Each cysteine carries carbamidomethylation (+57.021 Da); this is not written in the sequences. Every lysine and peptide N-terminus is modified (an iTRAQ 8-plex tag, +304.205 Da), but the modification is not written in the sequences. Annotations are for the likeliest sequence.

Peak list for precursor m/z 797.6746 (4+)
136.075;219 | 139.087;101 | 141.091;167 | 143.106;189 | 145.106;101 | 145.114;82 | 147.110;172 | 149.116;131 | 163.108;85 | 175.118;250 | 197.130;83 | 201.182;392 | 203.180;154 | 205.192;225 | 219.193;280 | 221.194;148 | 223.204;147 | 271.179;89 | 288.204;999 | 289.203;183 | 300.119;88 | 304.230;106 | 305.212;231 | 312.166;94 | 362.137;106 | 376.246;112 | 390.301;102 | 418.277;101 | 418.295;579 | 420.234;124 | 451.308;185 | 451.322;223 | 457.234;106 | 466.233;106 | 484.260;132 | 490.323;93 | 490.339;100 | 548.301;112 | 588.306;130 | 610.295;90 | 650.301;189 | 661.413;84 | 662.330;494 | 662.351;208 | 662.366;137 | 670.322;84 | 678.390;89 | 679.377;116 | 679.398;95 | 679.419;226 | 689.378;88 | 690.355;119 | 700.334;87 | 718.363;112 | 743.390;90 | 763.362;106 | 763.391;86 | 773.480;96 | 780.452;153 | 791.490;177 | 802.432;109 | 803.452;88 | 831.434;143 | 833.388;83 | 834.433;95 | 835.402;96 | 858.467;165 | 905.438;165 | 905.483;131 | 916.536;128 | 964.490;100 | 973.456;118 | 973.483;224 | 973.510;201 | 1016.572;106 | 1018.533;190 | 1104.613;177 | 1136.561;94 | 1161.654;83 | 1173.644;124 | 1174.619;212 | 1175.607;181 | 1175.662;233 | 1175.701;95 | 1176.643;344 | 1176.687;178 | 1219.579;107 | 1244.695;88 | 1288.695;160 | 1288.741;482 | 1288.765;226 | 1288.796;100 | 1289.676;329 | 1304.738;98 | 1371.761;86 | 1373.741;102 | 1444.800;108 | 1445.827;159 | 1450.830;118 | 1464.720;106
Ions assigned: 451.322 = y1 +K, 679.419 = y3 +PM, 780.452 = y4 +T, 548.301 = b2 +NE, 662.351 = b3 +N, 858.467 = b5 +PV, 973.483 = b6 +D, 1136.561 = b7 +Y, 1464.720 = b10 +TVQ, 1219.579 = b8-H2O, 136.075 = imm(Y), 305.212 = cleaved tag
Possible sequences: {"NENPVDYTVQIPPSTTYAITPMK": 0.90}
Modifications: only the fixed ones
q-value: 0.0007
Taxon: Felis catus
Measured neutral mass: 3186.669 Da
Order taken from the database: N1-E2, P4-V5, T8-Q10, I11-I19, P21-M22

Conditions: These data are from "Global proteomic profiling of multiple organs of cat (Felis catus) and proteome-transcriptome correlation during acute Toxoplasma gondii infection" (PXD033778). Organism(s): Felis catus. Sample conditions: time: 7 days post-infection. Protease: trypsin. Recorded on TripleTOF 5600.